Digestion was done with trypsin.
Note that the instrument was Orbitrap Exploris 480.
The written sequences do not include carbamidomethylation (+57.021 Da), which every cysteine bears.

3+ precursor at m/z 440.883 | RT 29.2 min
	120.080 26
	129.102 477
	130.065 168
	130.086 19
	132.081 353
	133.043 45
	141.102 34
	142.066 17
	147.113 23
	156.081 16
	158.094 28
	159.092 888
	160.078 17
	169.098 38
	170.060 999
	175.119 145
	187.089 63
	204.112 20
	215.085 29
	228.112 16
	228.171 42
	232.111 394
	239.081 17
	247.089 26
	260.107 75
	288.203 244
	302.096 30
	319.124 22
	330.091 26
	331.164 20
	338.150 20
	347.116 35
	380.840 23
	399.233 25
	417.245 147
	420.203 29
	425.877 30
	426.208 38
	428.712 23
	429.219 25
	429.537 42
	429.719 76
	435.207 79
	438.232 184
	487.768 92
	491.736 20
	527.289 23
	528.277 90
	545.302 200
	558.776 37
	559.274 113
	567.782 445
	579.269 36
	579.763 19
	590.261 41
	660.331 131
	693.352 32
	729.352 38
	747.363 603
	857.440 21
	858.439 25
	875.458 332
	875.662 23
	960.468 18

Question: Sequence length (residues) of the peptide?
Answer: Residues: 10.

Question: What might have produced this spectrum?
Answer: WCVKSDQELR [99%]

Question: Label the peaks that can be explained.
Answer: 159.092 [W immonium]; 747.363 [y6]; 567.782 [y9^2]; 232.111 [int(CV-CO)]; 875.458 [y7]; 288.203 [y2]; 545.302 [y4]; 438.232 [y7^2]; 417.245 [y3]; 175.119 [y1]; 660.331 [y5]; 559.274 [y9-NH3^2]; 487.768 [y8^2]; 528.277 [y4-NH3]; 435.207 [p-NH3^3]; 429.719 [y7-NH3^2]; 260.107 [int(CV)]; 133.043 [C(cam) immonium]; 228.171 [int(VK)]; 729.352 [y6-H2O]; 558.776 [y9-H2O^2]; 347.116 [b2]; 158.094 [y1-NH3]; 399.233 [y3-H2O]; 858.439 [y7-NH3]; 527.289 [y4-H2O]; 319.124 [a2]; 857.440 [y7-H2O]

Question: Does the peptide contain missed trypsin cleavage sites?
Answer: 1 left uncut: after K4.

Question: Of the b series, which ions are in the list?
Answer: b2.